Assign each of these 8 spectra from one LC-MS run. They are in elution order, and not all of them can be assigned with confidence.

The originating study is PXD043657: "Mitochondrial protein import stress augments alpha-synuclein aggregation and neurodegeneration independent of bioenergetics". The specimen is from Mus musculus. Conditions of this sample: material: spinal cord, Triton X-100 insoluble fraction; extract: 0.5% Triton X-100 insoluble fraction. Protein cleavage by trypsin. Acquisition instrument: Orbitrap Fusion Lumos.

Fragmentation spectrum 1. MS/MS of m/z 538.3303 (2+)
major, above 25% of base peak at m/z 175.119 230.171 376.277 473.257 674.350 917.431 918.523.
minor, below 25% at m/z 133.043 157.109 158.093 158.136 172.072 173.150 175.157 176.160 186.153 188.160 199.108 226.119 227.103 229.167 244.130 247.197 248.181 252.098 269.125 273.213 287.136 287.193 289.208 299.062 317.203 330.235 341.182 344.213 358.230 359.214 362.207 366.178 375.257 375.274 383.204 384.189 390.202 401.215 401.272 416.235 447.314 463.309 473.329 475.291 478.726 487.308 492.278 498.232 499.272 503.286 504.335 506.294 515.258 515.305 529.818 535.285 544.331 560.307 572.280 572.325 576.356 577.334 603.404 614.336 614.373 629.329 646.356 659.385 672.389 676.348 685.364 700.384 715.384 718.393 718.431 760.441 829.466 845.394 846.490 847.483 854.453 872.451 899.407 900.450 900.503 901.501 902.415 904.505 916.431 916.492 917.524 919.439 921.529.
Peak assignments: 230.171 [intact tag], 287.193 [b(1)], 376.277 [y(1)], 473.257 [b(3)], 487.308 [y(3)-NH3], 504.335 [y(3)], 529.818 [prec-NH3++], 544.331 [a(4)], 572.325 [b(4)], 603.404 [y(4)], 672.389 [a(6)], 700.384 [b(6)]
Best match: (tmt)-GDAVAGK(tmt)
ID confidence: tentative
Next best: (tmt)-GADVAGK(tmt), speculative
Likely also present: (tmt)-C(cam)LGNPER, charge 2, m/z 537.78; its peaks: 175.119 [y(1)], 401.215 [y(3)], 503.286 [b(2)], 515.258 [y(4)], 560.307 [b(3)], 572.280 [y(5)], 674.350 [b(4)], 685.364 [y(6)], 900.450 [b(6)]

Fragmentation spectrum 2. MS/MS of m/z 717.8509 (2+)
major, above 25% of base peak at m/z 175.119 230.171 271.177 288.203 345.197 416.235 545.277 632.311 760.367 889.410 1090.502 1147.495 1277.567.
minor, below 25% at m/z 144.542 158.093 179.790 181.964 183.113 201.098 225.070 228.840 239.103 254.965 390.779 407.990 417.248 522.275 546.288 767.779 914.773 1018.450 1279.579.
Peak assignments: 158.093 [y(1)-NH3], 175.119 [y(1)], 230.171 [intact tag], 271.177 [y(2)-NH3], 288.203 [y(2)], 345.197 [b(1)], 416.235 [b(2)], 417.248 [y(3)], 545.277 [b(3)], 546.288 [y(4)], 632.311 [b(4)], 760.367 [b(5)], 889.410 [b(6)], 1018.450 [b(7)], 1090.502 [y(9)], 1147.495 [b(8)]
Best match: (tmt)-DAESQEEELR
ID confidence: firm
Next best: none found

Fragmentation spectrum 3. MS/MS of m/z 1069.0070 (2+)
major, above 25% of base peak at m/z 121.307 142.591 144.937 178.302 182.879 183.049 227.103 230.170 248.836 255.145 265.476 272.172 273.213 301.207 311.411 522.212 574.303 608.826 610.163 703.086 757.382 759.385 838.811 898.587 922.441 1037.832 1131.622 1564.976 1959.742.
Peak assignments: 230.170 [intact tag], 255.145 [y(2)-NH3], 272.172 [y(2)], 273.213 [a(1)], 301.207 [b(1)], 574.303 [b(4)], 757.382 [y(7)], 759.385 [b(6)], 922.441 [b(7)]
Best match: (tmt)-AASDGQYENQSPEATSPR
ID confidence: good
Next best: none found

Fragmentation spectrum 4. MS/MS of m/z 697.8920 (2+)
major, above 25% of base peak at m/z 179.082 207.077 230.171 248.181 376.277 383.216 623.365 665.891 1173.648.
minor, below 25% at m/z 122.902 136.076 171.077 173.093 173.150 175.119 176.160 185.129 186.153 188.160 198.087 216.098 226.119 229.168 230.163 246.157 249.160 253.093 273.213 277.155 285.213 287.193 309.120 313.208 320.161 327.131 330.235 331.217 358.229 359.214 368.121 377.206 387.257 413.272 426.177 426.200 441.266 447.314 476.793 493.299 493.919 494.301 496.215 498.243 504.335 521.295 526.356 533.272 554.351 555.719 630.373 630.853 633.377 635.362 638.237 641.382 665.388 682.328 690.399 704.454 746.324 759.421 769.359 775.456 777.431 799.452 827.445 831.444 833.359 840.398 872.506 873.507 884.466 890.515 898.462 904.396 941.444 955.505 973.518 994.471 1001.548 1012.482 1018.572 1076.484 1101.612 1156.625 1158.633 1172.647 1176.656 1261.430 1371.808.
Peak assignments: 230.171 [intact tag], 376.277 [y(1)], 377.206 [b(1)], 441.266 [b(2)-CH4SO], 447.314 [y(2)], 504.335 [y(3)], 554.351 [b(3)-CH4SO], 633.377 [y(4)], 641.382 [b(4)-CH4SO], 665.891 [prec-CH4SO++], 690.399 [y(5)], 759.421 [y(6)-H2O], 777.431 [y(6)], 827.445 [b(6)-CH4SO], 872.506 [y(7)-H2O], 884.466 [b(7)-CH4SO], 890.515 [y(7)], 955.505 [b(8)-CH4SO], 1001.548 [y(8)-NH3], 1018.572 [y(8)]
Best match: (tmt)-M(ox)QLSGEGAK(tmt)
ID confidence: good
Next best: none found

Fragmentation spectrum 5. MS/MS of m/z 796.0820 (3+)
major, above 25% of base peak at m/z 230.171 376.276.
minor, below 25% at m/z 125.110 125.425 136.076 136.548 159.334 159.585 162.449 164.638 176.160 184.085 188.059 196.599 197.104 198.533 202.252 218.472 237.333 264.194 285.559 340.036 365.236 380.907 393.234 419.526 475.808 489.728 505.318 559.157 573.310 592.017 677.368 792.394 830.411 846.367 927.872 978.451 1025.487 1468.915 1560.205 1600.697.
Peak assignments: 136.076 [Y immonium], 230.171 [intact tag], 365.236 [a(1)], 376.276 [y(1)], 393.234 [b(1)], 475.808 [b(4)++], 505.318 [y(2)], 677.368 [y(4)], 792.394 [y(5)]
Best match: (tmt)-YVTK(tmt)PTSDEDDGDEK(tmt)
ID confidence: good
Next best: none found

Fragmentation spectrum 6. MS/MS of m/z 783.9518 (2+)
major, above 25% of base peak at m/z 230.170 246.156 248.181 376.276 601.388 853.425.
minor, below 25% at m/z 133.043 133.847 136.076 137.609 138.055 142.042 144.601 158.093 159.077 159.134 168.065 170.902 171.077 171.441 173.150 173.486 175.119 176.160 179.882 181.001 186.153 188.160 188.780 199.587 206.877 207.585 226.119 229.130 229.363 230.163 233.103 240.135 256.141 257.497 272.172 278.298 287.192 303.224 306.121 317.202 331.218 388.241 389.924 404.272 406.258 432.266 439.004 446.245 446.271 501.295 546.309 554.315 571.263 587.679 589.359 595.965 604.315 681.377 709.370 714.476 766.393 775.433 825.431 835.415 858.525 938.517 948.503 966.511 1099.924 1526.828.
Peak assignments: 136.076 [Y immonium], 230.170 [intact tag], 303.224 [a(1)], 331.218 [b(1)], 376.276 [y(1)], 404.272 [a(2)], 432.266 [b(2)], 546.309 [b(3)], 601.388 [y(3)], 681.377 [a(4)], 709.370 [b(4)], 775.433 [prec-NH3++], 858.525 [y(6)], 938.517 [a(7)], 948.503 [b(7)-H2O], 966.511 [b(7)]
Best match: (tmt)-TTNYSAVPQK(tmt)
ID confidence: firm
Next best: none found

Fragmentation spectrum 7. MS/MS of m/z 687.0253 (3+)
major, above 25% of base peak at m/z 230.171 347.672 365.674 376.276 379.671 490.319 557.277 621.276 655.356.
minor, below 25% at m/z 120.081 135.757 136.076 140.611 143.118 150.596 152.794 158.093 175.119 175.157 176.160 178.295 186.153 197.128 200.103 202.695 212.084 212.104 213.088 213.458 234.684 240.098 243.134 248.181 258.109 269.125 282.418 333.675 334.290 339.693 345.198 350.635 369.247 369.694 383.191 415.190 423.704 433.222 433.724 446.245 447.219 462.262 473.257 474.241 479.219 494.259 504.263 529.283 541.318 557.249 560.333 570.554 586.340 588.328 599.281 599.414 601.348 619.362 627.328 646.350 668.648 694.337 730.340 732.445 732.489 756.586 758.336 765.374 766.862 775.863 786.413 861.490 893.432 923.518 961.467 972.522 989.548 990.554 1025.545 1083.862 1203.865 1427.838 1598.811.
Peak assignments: 230.171 [intact tag], 345.198 [b(1)], 376.276 [y(1)], 379.671 [b(4)++], 415.190 [b(5)++], 446.245 [a(2)], 474.241 [b(2)], 479.219 [b(6)++], 490.319 [y(2)], 557.277 [b(3)-CH4SO], 601.348 [y(3)-H2O], 619.362 [y(3)], 621.276 [b(3)], 694.337 [b(4)-CH4SO], 730.340 [a(4)], 732.445 [y(4)], 758.336 [b(4)], 765.374 [b(5)-CH4SO], 861.490 [y(5)], 893.432 [b(6)-CH4SO], 972.522 [y(6)-NH3], 989.548 [y(6)], 990.554 [y(6) isotope]
Best match: (tmt)-DEM(ox)HAQLQELENK(tmt)
ID confidence: firm
Next best: none found

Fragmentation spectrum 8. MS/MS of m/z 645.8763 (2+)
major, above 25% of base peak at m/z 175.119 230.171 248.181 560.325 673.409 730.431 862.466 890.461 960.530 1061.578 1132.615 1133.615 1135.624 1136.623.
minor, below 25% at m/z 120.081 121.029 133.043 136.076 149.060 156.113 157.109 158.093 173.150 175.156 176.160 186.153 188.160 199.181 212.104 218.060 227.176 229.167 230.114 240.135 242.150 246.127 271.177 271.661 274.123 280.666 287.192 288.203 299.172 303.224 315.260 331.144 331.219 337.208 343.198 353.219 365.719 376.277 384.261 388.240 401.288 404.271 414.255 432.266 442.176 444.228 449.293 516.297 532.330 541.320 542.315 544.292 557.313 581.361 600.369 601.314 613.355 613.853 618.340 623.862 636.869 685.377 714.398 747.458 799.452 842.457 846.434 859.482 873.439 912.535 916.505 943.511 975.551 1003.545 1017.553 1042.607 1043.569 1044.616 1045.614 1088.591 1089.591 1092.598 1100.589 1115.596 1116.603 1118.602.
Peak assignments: 133.043 [C(cam) immonium], 157.109 [y(1)-H2O], 158.093 [y(1)-NH3], 175.119 [y(1)], 199.181 [internal-LL-CO], 212.104 [internal-TQ-H2O], 218.060 [internal-GC(cam)], 227.176 [internal-LL], 230.114 [internal-TQ], 230.171 [intact tag], 242.150 [internal-QI], 246.127 [internal-C(cam)L-CO], 271.177 [y(2)-NH3], 274.123 [internal-C(cam)L], 288.203 [y(2)], 299.172 [internal-QIG], 303.224 [a(1)], 331.144 [internal-IGC(cam)], 331.219 [b(1)], 343.198 [internal-TQI], 384.261 [y(3)-NH3], 401.288 [y(3)], 404.271 [a(2)], 414.255 [b(2)-H2O], 432.266 [b(2)], 444.228 [internal-IGC(cam)L], 532.330 [a(3)], 542.315 [b(3)-H2O], 544.292 [y(4)-NH3], 560.325 [b(3)], 601.314 [y(5)-NH3], 618.340 [y(5)], 636.869 [prec-H2O++], 673.409 [b(4)], 714.398 [y(6)-NH3], 730.431 [b(5)], 842.457 [y(7)-NH3], 859.482 [y(7)], 862.466 [a(6)], 873.439 [b(6)-NH3], 890.461 [b(6)], 943.511 [y(8)-NH3], 960.530 [y(8)], 975.551 [a(7)], 1003.545 [b(7)]
Best match: (tmt)-TTQIGC(cam)LLR
ID confidence: firm
Next best: none found